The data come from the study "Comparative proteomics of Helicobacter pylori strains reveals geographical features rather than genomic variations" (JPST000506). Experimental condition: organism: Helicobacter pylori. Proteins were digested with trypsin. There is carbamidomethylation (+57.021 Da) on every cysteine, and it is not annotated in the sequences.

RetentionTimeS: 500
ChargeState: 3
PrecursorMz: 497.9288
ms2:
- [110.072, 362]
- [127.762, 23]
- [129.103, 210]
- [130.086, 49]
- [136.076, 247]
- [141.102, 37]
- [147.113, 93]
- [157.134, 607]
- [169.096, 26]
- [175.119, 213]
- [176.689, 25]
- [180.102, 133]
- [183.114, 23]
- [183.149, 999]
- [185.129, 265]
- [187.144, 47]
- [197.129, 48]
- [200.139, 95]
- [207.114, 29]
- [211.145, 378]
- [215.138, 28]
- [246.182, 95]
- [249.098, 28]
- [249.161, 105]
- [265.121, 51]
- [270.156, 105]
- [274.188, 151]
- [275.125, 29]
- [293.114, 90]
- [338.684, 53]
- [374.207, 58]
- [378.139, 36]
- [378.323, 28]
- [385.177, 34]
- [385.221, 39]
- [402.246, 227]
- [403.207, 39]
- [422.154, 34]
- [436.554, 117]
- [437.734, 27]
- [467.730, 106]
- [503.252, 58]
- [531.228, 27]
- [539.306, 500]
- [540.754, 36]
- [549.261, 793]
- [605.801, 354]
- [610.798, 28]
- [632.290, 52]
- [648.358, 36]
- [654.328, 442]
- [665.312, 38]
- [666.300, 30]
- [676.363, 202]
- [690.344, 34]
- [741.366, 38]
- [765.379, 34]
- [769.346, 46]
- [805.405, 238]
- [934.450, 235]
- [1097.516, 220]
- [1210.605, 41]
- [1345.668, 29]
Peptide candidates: {"IAPLYEEHHQVR": "about even, 55%", "IAPIYEEHHQVR": "about even, 40%"}
Leucine and isoleucine cannot be told apart here.
Assignments for the first candidate: 110.072 (immonium H) | 136.076 (immonium Y) | 141.102 (int AP-CO) | 157.134 (a2) | 169.096 (int AP) | 175.119 (y1) | 183.149 (int PL-CO) | 185.129 (b2) | 211.145 (int PL) | 265.121 (int YE-CO) | 270.156 (y4++) | 274.188 (y2) | 275.125 (int HH) | 293.114 (int YE) | 338.684 (y5++) | 374.207 (int PLY) | 385.221 (y3-NH3) | 402.246 (y3) | 403.207 (y6++) | 422.154 (int YEE) | 436.554 (y10+++) | 467.730 (y7++) | 503.252 (int PLYE) | 539.306 (y4) | 549.261 (y8++) | 605.801 (y9++) | 632.290 (int PLYEE) | 654.328 (y10++) | 676.363 (y5) | 805.405 (y6) | 934.450 (y7) | 1097.516 (y8) | 1210.605 (y9)